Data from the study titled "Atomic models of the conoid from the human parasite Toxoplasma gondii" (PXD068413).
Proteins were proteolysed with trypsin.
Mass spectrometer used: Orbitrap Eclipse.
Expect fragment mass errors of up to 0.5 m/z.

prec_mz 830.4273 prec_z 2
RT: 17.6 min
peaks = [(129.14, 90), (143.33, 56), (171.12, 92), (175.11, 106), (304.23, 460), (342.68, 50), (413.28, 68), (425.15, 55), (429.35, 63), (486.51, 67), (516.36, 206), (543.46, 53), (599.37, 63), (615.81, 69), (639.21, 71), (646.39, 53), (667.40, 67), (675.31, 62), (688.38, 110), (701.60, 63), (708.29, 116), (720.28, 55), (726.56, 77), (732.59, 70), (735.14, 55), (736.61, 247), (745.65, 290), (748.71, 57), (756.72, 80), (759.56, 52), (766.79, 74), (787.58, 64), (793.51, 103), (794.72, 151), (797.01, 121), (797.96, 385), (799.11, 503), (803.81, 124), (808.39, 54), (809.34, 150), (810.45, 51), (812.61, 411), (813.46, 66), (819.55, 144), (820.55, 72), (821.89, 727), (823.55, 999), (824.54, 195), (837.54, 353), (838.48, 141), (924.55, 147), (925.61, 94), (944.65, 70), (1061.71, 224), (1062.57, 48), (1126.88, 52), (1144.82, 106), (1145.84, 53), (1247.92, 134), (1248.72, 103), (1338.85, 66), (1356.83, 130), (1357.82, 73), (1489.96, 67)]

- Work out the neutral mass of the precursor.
  Multiplying (m/z − 1.00728) by 2 gives a neutral mass of 1658.840 Da.

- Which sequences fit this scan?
    AVGGKGEHTPPLPDER (confidence 99%)

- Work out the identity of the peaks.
  y7 = 823.55, prec-H2O(2+) = 821.89, y2 = 304.23, b9 = 837.54, y14(2+) = 745.65, b8 or y14-H2O(2+) = 736.61, y9 = 1061.71, y4 = 516.36, y7+i = 824.54, y8 = 924.55, b9-H2O = 819.55, b9+i = 838.48, b14 = 1356.83, y12(2+) = 688.38, y1 = 175.11, b12 = 1144.82, y8+i = 925.61, b2 = 171.12, y6 = 726.56, b5 = 413.28, y14 = 1489.96, b14-H2O = 1338.85, b7 = 599.37, a2 = 143.33, b12+i = 1145.84, y9+i = 1062.57